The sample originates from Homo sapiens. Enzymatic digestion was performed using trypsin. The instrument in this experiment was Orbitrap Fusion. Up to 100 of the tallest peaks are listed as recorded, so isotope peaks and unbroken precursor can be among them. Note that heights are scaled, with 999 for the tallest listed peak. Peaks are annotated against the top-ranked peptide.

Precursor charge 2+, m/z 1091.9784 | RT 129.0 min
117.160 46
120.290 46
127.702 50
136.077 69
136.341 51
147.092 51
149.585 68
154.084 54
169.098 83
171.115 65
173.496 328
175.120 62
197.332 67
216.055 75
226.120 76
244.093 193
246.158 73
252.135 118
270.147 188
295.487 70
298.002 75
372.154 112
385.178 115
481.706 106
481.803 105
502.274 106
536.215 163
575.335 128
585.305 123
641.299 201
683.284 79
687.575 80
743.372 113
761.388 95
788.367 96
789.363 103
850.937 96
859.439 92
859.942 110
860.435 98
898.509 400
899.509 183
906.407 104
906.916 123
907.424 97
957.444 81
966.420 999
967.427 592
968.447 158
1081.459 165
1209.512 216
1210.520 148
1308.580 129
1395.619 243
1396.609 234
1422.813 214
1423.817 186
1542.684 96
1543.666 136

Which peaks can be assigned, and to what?
175.120 y1, 246.158 y2, 536.215 y4, 683.284 y5, 966.420 y7, 1081.459 y8, 1209.512 y9, 1308.580 y10, 1395.619 y11, 1542.684 y12, 906.407 y15++, 372.154 b4, 641.299 b7, 788.367 b8, 957.444 b10-NH3, 244.093 QD internal, 252.135 PTA-H2O internal, 270.147 PTA internal, 385.178 DPTA internal, 906.916 y15++ isotope, 907.424 y15++ 2nd isotope, 967.427 y7 isotope, 1210.520 y9 isotope

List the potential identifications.
GAQDPTAFSVQDPWFC[+58.0055]EAR
Confidence: high
Alternatives: none found

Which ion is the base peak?
The ion y7 accounts for m/z 966.420: the last 7 residues (PWFCEAR), charge 1+.

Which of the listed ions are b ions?
b4, b7 and b8.